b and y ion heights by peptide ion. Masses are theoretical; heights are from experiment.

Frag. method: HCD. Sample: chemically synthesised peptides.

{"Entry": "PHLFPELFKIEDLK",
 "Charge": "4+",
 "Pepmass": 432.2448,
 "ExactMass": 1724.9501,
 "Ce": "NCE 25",
 "mass": [147.113, 235.119, 248.139, 260.197, 296.666, 309.179, 335.871, 348.203, 361.187, 373.226, 375.224, 411.236, 417.729, 446.761, 460.259, 495.271, 503.303, 504.266, 543.640, 567.824, 592.324, 616.350, 617.350, 676.374, 689.884, 721.367, 733.888, 745.445, 834.451, 892.514, 981.519, 1005.598, 1134.641],
 "RelativeIntensity": [15, 97, 7, 90, 12, 3, 5, 48, 5, 9, 5, 81, 1, 41, 2, 100, 66, 12, 1, 36, 4, 62, 41, 1, 1, 22, 1, 20, 1, 10, 1, 4, 1],
 "annotation": ["y1", "b2", "b4(2+)", "y2", "b5(2+)", "y5(2+)", "y8(3+)", "b3", "b6(2+)", "y6(2+)", "y3", "y10(3+)", "b7(2+)", "y7(2+)", "y11(3+)", "b4", "y8(2+)", "y4", "y13(3+)", "y9(2+)", "b5", "y10(2+)", "y5", "b11(2+)", "y11(2+)", "b6", "b12(2+)", "y6", "b7", "y7", "b8", "y8", "y9"]}

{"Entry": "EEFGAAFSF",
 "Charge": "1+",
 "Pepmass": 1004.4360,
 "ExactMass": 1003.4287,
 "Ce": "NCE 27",
 "mass": [166.086, 253.118, 259.092, 400.187, 406.161, 463.182, 471.224, 534.219, 542.261, 599.282, 605.257, 746.351, 752.325, 839.357, 875.393],
 "RelativeIntensity": [3, 32, 27, 18, 27, 16, 4, 58, 5, 8, 100, 18, 33, 12, 1],
 "annotation": ["y1", "y2", "b2", "y3", "b3", "b4", "y4", "b5", "y5", "y6", "b6", "y7", "b7", "b8", "y8"]}

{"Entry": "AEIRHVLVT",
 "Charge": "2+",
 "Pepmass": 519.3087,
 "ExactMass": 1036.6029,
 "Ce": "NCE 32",
 "mass": [110.071, 120.066, 201.087, 219.134, 304.169, 332.218, 353.703, 410.245, 459.780, 470.272, 607.331, 706.399, 724.446, 819.484, 837.531, 918.552, 966.573],
 "RelativeIntensity": [1, 9, 5, 18, 19, 1, 100, 87, 15, 9, 85, 79, 3, 65, 5, 7, 1],
 "annotation": ["immonium H", "y1", "b2", "y2", "b5(2+)", "y3", "b6(2+)", "b7(2+)", "b8(2+)", "b4", "b5", "b6", "y6", "b7", "y7", "b8", "y8"]}

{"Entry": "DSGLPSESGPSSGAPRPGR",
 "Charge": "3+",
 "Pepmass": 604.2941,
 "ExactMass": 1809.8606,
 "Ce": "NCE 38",
 "mass": [175.119, 203.066, 232.140, 260.088, 291.677, 329.193, 355.706, 373.172, 399.222, 442.738, 491.265, 519.776, 563.292, 582.347, 627.813, 671.329, 710.406, 719.855, 797.438, 804.908, 884.470, 981.522, 1038.544, 1125.576, 1341.651],
 "RelativeIntensity": [5, 5, 1, 20, 1, 12, 1, 4, 1, 1, 12, 16, 35, 3, 19, 39, 2, 100, 2, 1, 1, 2, 2, 1, 1],
 "annotation": ["y1", "b2", "y2", "b3", "y5(2+)", "y3", "y7(2+)", "b4", "y8(2+)", "y9(2+)", "y10(2+)", "y11(2+)", "y12(2+)", "y5", "y13(2+)", "y14(2+)", "y7", "y15(2+)", "y8", "y17(2+)", "y9", "y10", "y11", "y12", "y14"]}

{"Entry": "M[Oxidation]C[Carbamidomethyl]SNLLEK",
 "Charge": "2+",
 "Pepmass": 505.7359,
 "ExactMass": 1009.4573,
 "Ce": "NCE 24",
 "mass": [147.113, 276.155, 308.073, 389.239, 395.105, 432.218, 502.324, 509.148, 616.366, 622.232, 703.398, 735.316, 863.429, 864.359],
 "RelativeIntensity": [33, 49, 41, 33, 5, 3, 10, 6, 18, 18, 100, 8, 32, 6],
 "annotation": ["y1", "y2", "b2", "y3", "b3", "y7(2+)", "y4", "b4", "y5", "b5", "y6", "b6", "y7", "b7"]}

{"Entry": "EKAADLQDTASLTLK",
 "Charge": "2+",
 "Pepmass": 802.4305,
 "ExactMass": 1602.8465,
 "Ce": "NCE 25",
 "mass": [147.113, 258.145, 260.197, 329.182, 361.245, 400.219, 474.329, 515.246, 561.361, 565.770, 622.312, 628.330, 632.398, 672.836, 673.862, 729.378, 733.445, 737.909, 756.389, 848.472, 871.416, 972.463, 976.531, 1043.500, 1089.615, 1130.532, 1204.642, 1243.616, 1275.679, 1344.664, 1346.716, 1457.748],
 "RelativeIntensity": [24, 26, 27, 48, 33, 27, 11, 50, 19, 2, 2, 23, 14, 11, 4, 7, 46, 43, 14, 55, 22, 4, 70, 9, 80, 5, 71, 9, 68, 11, 100, 9],
 "annotation": ["y1", "b2", "y2", "b3", "y3", "b4", "y4", "b5", "y5", "b11(2+)", "b12(2+)", "b6", "y6", "b13(2+)", "y13(2+)", "b14(2+)", "y7", "y14(2+)", "b7", "y8", "b8", "b9", "y9", "b10", "y10", "b11", "y11", "b12", "y12", "b13", "y13", "b14"]}

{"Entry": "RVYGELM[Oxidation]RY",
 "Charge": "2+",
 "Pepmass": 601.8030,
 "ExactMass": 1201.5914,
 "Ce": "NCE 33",
 "mass": [182.081, 256.177, 338.182, 419.240, 476.262, 511.266, 598.302, 605.304, 718.388, 784.366, 865.424, 947.429, 1046.498],
 "RelativeIntensity": [18, 9, 9, 9, 6, 24, 11, 100, 60, 9, 14, 8, 9],
 "annotation": ["y1", "b2", "y2", "b3", "b4", "b8(2+)", "y4", "b5", "b6", "y6", "b7", "y7", "y8"]}

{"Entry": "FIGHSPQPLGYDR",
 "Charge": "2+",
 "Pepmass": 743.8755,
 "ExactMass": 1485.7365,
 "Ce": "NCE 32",
 "mass": [175.119, 261.160, 290.146, 318.181, 453.209, 455.240, 473.243, 510.231, 542.272, 585.289, 613.799, 623.315, 639.325, 720.367, 767.383, 848.426, 945.479, 1032.511, 1169.570, 1226.591],
 "RelativeIntensity": [45, 7, 4, 2, 3, 22, 3, 13, 36, 5, 5, 4, 2, 36, 6, 4, 100, 49, 3, 8],
 "annotation": ["y1", "b2", "y2", "b3", "y3", "b4", "y8(2+)", "y4", "b5", "y10(2+)", "y11(2+)", "y5", "b6", "y6", "b7", "y7", "y8", "y9", "y10", "y11"]}

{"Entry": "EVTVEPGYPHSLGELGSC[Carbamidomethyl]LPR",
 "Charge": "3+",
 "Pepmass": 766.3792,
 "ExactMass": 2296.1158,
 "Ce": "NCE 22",
 "mass": [229.118, 330.166, 429.234, 558.277, 632.318, 689.340, 711.862, 712.351, 748.357, 793.393, 802.424, 821.904, 870.430, 934.952, 984.486, 988.488, 1035.010, 1188.604, 1422.716],
 "RelativeIntensity": [8, 8, 3, 6, 1, 4, 8, 4, 1, 2, 1, 2, 100, 31, 10, 2, 26, 1, 1],
 "annotation": ["b2", "b3", "b4", "b5", "y5", "y6", "y13(2+)", "b7", "b14(2+)", "y14(2+)", "y7", "y15(2+)", "y16(2+)", "y17(2+)", "y18(2+)", "y9", "y19(2+)", "y11", "y13"]}